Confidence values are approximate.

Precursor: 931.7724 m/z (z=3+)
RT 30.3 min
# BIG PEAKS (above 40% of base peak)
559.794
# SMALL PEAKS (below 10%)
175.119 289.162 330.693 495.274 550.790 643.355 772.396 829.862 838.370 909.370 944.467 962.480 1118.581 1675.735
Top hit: TIDDGIFEVKATAGDTHLGGEDFDNR
Assignment confidence: toss-up
Interpreted peaks: y1+ 175.119; y2+ 289.162; b10-H2O++ 550.790; b10++ 559.794; y16-NH3++ 829.862; y16++ 838.370; y8+ 909.370; b19-H2O++ 962.480; b10+ 1118.581; y16+ 1675.735

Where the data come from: Species of origin: Homo sapiens. Peptides were fragmented with HCD.